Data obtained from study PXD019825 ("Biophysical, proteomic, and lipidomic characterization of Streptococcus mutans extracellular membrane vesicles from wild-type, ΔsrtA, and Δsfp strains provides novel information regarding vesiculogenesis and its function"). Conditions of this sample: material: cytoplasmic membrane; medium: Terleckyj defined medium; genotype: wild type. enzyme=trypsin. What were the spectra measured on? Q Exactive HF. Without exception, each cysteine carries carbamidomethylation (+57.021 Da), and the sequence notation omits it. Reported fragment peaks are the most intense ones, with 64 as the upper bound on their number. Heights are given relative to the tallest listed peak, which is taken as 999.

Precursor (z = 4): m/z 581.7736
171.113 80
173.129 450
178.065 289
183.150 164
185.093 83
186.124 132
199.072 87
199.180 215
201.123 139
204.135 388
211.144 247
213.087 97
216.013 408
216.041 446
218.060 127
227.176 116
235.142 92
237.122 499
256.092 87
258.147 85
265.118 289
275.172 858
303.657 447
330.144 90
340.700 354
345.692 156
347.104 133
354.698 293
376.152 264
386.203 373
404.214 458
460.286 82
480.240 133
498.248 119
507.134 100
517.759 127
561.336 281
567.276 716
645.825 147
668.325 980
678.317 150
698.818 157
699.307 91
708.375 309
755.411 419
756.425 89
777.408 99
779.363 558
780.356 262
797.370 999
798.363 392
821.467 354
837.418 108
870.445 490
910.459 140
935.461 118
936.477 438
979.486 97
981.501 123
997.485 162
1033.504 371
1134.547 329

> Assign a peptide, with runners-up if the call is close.
#1 HKMTPILCCGESLETYEAGK, probability 99%

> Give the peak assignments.
y2 at 204.135 | y3 at 275.172 | y4 at 404.214 | y5 at 567.276 | y6 at 668.325 | y7 at 797.370 | y8 at 910.459 | y9 at 997.485 | b4 at 498.248 | b6 at 708.375 | b6++ at 354.698 | b7 at 821.467 | b8 at 981.501 | y2-H2O at 186.124 | y3-NH3 at 258.147 | y4-H2O at 386.203 | y7-H2O at 779.363 | y9-H2O at 979.486 | b4-H2O at 480.240 | b6-H2O++ at 345.692 | b12-H2O++ at 698.818 | b12-NH3++ at 699.307 | internal SL-CO at 173.129 | internal PI-CO at 183.150 | internal IL-CO at 199.180 | internal SL at 201.123 | internal PI at 211.144 | internal CG at 218.060 | internal IL at 227.176 | internal TY-CO at 237.122 | internal TY at 265.118 | internal CGE at 347.104 | internal CCGE at 507.134

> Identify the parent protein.
Triosephosphate isomerase (tpiA, P72484), residues 120 to 139.